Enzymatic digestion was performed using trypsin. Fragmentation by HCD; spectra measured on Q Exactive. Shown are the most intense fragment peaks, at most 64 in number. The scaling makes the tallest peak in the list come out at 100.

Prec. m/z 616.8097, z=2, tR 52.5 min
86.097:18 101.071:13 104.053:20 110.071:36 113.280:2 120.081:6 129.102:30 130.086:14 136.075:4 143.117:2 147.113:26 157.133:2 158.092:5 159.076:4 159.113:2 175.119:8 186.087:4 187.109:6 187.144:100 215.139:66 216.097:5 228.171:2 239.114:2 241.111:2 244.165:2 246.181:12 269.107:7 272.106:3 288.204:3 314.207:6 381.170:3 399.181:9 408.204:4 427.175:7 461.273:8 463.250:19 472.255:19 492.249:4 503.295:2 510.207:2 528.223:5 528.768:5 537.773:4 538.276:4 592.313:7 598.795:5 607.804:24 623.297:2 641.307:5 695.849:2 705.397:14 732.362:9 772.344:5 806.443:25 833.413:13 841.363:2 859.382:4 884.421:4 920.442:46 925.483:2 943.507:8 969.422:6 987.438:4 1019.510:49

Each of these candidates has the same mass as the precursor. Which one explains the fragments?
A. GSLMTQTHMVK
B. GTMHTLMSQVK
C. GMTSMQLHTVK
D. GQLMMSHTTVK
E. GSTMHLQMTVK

GTMHTLMSQVK, listed as B.

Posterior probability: 99%
Matched peaks: y_1+ +K (147.113) | y_2+ +V (246.181) | y_4+ +SQ (461.273) | y_5+ +M (592.313) | y_6+ +L (705.397) | y_7+ +T (806.443) | y_8+ +H (943.507) | y_8++ (472.255) | y_9++ +M (537.773) | b_2+ +GT (159.076) | b_4+ +MH (427.175) | b_5+ +T (528.223) | b_6+ +L (641.307) | b_7+ +M (772.344) | b_8+ +S (859.382) | b_9+ +Q (987.438) | y_1-H2O+ (129.102) | y_1-NH3+ (130.086) | y_2-H2O+ (228.171) | y_8-H2O+ (925.483) | y_8-H2O++ (463.250) | y_9-H2O++ (528.768) | b_3-H2O+ (272.106) | b_6-H2O+ (623.297) | b_8-H2O+ (841.363) | b_9-H2O+ (969.422) | a_4+ (399.181) | parent-H2O++ (607.804) | internal TL-CO (187.144) | internal TL (215.139) | internal SQ (216.097) | internal HT (239.114) | internal MH-CO (241.111) | internal MH (269.107) | imm L/I (86.097) | imm Q (101.071) | imm M (104.053) | imm H (110.071) | y_9++ iso1 (538.276)